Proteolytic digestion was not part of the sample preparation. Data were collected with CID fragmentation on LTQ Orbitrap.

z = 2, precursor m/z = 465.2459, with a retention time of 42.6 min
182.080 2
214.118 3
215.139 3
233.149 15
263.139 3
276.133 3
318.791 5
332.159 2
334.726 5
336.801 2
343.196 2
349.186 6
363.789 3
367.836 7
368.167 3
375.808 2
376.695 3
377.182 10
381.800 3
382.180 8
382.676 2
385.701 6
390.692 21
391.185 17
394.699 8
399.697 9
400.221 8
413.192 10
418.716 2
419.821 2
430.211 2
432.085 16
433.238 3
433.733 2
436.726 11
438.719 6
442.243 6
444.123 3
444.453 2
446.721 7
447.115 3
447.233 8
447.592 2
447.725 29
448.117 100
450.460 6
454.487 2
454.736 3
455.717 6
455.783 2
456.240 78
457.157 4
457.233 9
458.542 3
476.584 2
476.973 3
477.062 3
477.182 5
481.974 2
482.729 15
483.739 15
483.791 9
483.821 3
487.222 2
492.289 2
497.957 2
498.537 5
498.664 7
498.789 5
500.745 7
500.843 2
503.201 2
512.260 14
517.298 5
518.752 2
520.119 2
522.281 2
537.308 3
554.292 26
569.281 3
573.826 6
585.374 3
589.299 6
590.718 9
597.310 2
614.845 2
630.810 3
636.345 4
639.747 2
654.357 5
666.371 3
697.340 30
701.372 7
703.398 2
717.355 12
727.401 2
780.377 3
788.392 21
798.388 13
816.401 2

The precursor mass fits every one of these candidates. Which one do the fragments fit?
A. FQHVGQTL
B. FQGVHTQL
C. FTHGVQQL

Result: A, FQHVGQTL.

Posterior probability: 99%
Peak annotations: 456.240 = precursor-18(2+), 697.340 = b6, 390.692 = b7-18(2+), 391.185 = b7-17(2+), 233.149 = y2, 512.260 = b4, 798.388 = b7, 413.192 = b3, 399.697 = b7(2+), 400.221 = y4-18, 517.298 = y5, 654.357 = y6, 636.345 = y6-18, 780.377 = b7-18, 276.133 = b2, 569.281 = b5, 215.139 = y2-18, 343.196 = y3-18
Probably co-isolated: AAAYPHTSL (2+), giving 214.118 = b3, 377.182 = b4, 554.292 = y5, 717.355 = y6, 788.392 = y7